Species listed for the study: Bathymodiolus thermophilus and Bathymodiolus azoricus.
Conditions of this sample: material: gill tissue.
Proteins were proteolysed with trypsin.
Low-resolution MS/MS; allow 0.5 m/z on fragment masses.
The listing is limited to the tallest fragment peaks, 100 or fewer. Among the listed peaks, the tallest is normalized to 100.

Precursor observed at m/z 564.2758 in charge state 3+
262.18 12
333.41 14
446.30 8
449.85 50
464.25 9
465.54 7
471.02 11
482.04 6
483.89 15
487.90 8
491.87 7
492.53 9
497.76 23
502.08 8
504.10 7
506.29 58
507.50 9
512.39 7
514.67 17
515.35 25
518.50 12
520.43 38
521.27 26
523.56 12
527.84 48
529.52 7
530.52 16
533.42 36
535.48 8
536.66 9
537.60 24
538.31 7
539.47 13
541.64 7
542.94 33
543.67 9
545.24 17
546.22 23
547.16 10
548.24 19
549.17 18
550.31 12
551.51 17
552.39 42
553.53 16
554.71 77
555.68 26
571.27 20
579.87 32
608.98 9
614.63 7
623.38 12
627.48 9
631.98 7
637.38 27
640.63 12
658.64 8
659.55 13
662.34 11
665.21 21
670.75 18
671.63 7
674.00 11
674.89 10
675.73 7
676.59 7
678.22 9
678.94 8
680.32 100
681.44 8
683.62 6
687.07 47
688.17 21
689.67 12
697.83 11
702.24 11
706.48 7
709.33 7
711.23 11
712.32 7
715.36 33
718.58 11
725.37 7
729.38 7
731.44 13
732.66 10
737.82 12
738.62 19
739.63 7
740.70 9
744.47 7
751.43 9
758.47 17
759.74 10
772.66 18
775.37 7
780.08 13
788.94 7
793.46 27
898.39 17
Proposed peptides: {"HLGDDVNM[+15.9949]LFSLADK": "99%"}
Modified residues: oxidation on M8
Chemical formula: C73H115N19O25S
Theoretical neutral mass: 1689.8032 Da
Precursor mass error: +1.4 ppm
Cleavages seen: 9 of 14
Measured neutral mass: 1689.806 Da
Peak annotations: 262.18 y2, 333.41 y3, 446.30 y4, 449.85 b8 2+, 471.02 y8 2+, 506.29 b9 2+, 527.84 y9 2+, 533.42 y5, 538.31 b5, 579.87 b10 2+, 623.38 b11 2+, 637.38 b6, 680.32 y6, 681.44 y6 iso1, 715.36 b13 2+, 751.43 b7, 793.46 y7, 898.39 b8